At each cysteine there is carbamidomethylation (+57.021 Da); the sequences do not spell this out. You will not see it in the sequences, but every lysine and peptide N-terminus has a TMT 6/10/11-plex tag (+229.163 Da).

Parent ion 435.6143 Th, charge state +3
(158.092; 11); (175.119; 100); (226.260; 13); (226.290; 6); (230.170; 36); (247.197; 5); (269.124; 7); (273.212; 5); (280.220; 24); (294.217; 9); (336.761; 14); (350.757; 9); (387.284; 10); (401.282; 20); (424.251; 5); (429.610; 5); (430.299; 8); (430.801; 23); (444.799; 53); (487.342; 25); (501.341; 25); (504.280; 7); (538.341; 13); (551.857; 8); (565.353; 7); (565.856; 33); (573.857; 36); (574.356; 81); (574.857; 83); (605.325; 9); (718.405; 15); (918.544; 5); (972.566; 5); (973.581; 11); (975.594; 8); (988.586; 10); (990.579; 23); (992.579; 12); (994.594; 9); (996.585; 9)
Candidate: KLTSLER
Chance of being right: 0.99
Competing matches: none in contention
Formula: C52[13C]8H107N13[15N]2O16 | Error: -1.4 ppm | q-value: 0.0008
Fragment matches: 175.119 y1, 504.280 y4, 605.325 y5, 718.405 y6, 294.217 b1 2+, 350.757 b2 2+, 401.282 b3 2+, 444.799 b4 2+, 501.341 b5 2+, 565.856 b6 2+, 158.092 y1-NH3, 429.610 prec-H2O 3+, 230.170 intact tag

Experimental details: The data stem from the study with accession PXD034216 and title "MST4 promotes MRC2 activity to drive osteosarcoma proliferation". Taxonomy: Homo sapiens. The sample: strain: SaOS-2; material: osteosarcoma cells; tmt mix: MST4 overexpression and empty vector control, three replicates each. The peptides come from proteins digested with trypsin. MS/MS on Orbitrap Fusion, fragmentation by HCD.